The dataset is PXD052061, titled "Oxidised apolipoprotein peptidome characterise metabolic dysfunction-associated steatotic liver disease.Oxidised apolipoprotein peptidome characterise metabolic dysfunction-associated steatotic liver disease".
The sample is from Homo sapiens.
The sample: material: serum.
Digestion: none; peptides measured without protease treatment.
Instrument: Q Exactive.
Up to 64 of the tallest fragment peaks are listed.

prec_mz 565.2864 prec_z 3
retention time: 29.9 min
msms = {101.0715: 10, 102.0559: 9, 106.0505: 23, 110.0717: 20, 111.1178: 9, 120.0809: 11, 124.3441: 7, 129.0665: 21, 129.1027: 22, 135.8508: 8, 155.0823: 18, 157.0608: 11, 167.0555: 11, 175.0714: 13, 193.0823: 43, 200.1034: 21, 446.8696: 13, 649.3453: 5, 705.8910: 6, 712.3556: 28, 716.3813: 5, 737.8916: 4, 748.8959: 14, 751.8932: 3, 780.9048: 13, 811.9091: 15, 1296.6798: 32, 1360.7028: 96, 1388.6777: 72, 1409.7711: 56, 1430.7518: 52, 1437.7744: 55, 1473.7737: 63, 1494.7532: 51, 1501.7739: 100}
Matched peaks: 106.05 [y1 +S], 193.08 [y2 +S], 712.36 [y13²⁺], 1494.75 [y14 +A], 811.91 [y16²⁺ +GA], 129.07 [b2 +AG], 200.10 [b3 +A], 1388.68 [b14], 1501.77 [b15 +L], 175.07 [y2-H2O], 1430.75 [y14-CH4SO], 1437.77 [b15-CH4SO], 101.07 [a2], 1360.70 [a14], 1473.77 [a15], 155.08 [internal-PG], 120.08 [imm. F]
Top hit: AGAAGSRM(+15.99)NFRPGVLSS (fairly confident, 85%)
Matched intensity: 73% | Backbone bonds with an ion: 7 of 16 | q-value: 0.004 | From protein: Inter-alpha-trypsin inhibitor heavy chain H4 (ITIH4, Q14624) | Location: 651-667 | Neutral mass: 1692.837 Da | Order not shown by the fragments: G5-V14